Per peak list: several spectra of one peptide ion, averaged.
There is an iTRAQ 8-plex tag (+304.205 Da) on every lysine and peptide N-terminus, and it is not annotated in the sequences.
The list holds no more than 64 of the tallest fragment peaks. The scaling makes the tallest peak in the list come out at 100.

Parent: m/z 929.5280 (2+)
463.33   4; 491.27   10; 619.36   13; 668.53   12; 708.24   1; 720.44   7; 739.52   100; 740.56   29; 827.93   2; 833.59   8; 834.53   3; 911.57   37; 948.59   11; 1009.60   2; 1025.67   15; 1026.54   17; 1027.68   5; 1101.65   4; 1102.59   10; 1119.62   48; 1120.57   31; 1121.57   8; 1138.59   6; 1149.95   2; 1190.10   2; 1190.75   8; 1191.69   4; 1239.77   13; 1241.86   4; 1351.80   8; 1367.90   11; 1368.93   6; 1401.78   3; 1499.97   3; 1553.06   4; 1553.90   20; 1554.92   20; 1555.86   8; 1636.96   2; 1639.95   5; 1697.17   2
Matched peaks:
ion	m/z
y6	668.53
y7 +A	739.52
y9 +GD	911.57
y10 +N	1025.67
y11 +L	1138.59
y12 +T	1239.77
y13 +Q	1367.90
b1 +W	491.27
b2 +Q	619.36
b3 +T	720.44
b4 +L	833.59
b7 +NGD	1119.62
b8 +A	1190.75
b11 +PLV	1499.97
b7-H2O	1101.65
b7-NH3	1102.59
a1	463.33
y7+i	740.56
b4+i	834.53
b7+i	1120.57
b8+i	1191.69
y13+i	1368.93
Best candidate: WQTLNGDAPLVIAR, probability 99%
Modifications: only the fixed ones; Molecular formula: C77[13C]7H136N23[15N]O23; Monoisotopic mass: 1857.0415 Da; Matched intensity: 75%; Bond coverage: 8 of 13; Organism: Arabidopsis thaliana; Stretches of unproven order: G6-D7, P9-V11, I12-R14

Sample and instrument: Species: Arabidopsis thaliana. Spectra were acquired by CID fragmentation. Fragment tolerance: 0.5 m/z.